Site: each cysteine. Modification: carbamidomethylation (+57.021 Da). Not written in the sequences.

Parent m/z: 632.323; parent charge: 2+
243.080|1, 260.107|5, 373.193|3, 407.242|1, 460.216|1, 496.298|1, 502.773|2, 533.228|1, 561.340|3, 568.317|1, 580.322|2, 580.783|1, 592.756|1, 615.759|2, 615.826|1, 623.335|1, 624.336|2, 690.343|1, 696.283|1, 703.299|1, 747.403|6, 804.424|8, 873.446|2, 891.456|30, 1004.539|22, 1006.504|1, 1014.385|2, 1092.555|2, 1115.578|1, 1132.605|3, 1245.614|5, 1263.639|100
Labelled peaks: 561.340 (y4), 747.403 (y6 +EG), 804.424 (y7 +G), 891.456 (y8 +S), 1004.539 (y9 +L), 502.773 (y9^2+), 1132.605 (y10 +Q), 260.107 (b2 +MQ), 373.193 (b3 +L), 873.446 (y8-H2O), 1115.578 (y10-NH3), 243.080 (b2-NH3), 1263.639 (p)
Suggested sequence: MQLSGEGAK(hib)TR
Estimated confidence: 0.85
Formula: C51H90N16O19S; Monoisotopic mass: 1262.6289 Da; Matched intensity: 86%; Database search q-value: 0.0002; Protein: Mitochondrial 2-oxoglutarate/malate carrier protein (Slc25a11, Q9CR62); Position in protein: 49-59; Measured neutral mass: 1262.631 Da

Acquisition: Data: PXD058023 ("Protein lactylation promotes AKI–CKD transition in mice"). Sample source (organism): Mus musculus. Sample conditions: material: kidney. Cleavage enzyme: trypsin. Mass spectrometer: timsTOF Pro. The peak lists were processed by MaxQuant, which moves fragments of known charge to their 1+ m/z.